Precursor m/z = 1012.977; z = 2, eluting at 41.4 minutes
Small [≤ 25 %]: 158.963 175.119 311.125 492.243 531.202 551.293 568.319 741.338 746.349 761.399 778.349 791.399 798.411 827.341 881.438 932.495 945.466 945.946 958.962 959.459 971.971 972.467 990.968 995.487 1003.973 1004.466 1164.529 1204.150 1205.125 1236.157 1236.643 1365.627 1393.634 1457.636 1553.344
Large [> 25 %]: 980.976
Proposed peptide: LLQDNNVM(ox)FNTEPPAGAR with a sodium ion in place of a proton (+21.982 Da); the site is not settled (confidence 40%)
Neutral mass: 2023.939 Da
Peak annotations: 175.119 [y1], 568.319 [y6], 798.411 [y8], 492.243 [b4], 1457.636 [b12], 551.293 [y6-NH3], 1393.634 [b12-CH4SO], 980.976 [precursor-CH4SO++], 1003.973 [precursor-H2O++], 1004.466 [precursor-NH3++]

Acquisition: Source organism: Homo sapiens. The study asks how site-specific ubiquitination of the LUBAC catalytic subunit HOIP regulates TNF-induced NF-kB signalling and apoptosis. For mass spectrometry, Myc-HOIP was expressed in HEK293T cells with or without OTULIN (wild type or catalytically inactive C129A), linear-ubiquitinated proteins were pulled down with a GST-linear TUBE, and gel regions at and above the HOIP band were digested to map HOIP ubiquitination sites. The sample: strain: HEK293T; material: cells; extract: GST-linear TUBE pulldown, in-gel tryptic digest. Cleavage enzyme: trypsin. Data were collected with HCD fragmentation on Q Exactive.